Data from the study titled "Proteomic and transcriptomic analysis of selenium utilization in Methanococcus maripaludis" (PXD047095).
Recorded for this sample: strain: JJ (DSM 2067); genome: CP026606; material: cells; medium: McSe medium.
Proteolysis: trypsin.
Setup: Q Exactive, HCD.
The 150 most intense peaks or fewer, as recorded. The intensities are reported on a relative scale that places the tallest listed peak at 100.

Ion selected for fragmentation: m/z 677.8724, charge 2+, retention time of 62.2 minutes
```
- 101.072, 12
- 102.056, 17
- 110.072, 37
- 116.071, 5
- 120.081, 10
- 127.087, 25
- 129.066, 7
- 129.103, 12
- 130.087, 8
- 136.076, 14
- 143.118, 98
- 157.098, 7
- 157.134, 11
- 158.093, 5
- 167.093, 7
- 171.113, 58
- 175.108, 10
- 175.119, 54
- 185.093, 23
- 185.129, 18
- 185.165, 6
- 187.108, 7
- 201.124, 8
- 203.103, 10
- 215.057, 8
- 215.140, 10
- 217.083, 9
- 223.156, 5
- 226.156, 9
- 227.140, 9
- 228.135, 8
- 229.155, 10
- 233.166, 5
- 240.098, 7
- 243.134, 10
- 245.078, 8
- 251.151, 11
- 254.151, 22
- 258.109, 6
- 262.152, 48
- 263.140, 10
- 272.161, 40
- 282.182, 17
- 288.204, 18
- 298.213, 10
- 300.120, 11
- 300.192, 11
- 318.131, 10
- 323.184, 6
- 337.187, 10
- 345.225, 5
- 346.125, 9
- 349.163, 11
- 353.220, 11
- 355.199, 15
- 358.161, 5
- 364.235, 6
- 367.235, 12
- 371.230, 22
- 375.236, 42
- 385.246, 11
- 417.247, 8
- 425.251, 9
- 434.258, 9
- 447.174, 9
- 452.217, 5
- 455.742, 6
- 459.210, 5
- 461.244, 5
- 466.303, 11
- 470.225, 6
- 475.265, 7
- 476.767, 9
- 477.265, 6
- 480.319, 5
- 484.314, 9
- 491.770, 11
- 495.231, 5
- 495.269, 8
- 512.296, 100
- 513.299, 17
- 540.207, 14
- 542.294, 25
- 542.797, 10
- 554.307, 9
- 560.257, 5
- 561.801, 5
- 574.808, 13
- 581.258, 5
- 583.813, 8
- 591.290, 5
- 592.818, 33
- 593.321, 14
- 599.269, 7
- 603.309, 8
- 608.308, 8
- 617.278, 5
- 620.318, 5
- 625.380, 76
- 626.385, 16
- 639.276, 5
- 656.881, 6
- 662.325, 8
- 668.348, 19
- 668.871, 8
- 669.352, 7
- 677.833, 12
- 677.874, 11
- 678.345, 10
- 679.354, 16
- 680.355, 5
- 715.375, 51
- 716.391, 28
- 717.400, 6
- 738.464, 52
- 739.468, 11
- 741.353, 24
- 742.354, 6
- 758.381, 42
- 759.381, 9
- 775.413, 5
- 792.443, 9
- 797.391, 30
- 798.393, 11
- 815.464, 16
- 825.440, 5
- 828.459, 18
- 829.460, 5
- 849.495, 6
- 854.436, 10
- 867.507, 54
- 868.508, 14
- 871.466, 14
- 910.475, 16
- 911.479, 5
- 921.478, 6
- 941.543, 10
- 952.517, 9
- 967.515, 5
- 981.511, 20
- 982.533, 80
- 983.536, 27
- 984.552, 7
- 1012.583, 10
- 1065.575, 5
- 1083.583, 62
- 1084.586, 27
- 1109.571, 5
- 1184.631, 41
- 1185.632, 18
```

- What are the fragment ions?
  E immonium (102.056), H immonium (110.072), a2 (143.118), y1-NH3 (158.093), b2 (171.113), int. TT-CO (175.108), y1 (175.119), int. TT-H2O (185.093), int. IS (201.124), int. TT (203.103), int. LT (215.140), int. TD (217.083), int. LH-CO (223.156), int. EL (243.134), int. DE (245.078), int. LH (251.151), b3-H2O (254.151), y2 (262.152), b3 (272.161), int. TTD-H2O (300.120), int. TTD (318.131), int. TDE (346.125), b4-H2O (355.199), int. DEL (358.161), int. LLH (364.235), y3 (375.236), y7-H2O++ (425.251), y7++ (434.258), int. TTDE (447.174), int. TDEL (459.210), b5-H2O (470.225), y8++ (491.770), y4-NH3 (495.269), y4 (512.296), y4 M+1 (513.299), y9++ (542.294), y9++ M+1 (542.797), y10-H2O++ (583.813), y10++ (592.818), y10++ M+1 (593.321), b6-H2O (599.269), b6 (617.278), y5 (625.380), y5 M+1 (626.385), parent-H2O++ (668.871), parent++ (677.874), y6 (738.464), y6 M+1 (739.468), b8-H2O (825.440), y7-H2O (849.495), y7 (867.507), y7 M+1 (868.508), y8 (982.533), y8 M+1 (983.536), y9-H2O (1065.575), y9 (1083.583), y9 M+1 (1084.586), y10 (1184.631), y10 M+1 (1185.632)

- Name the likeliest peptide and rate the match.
  GLTTDELLHISR
Certainty: 0.99

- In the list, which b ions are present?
  b2, b3 and b6.

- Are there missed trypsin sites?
  The peptide contains none.

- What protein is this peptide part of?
  Type 2 DNA topoisomerase 6 subunit B (top6B, A0A2L1C7T4), residues 247 to 258.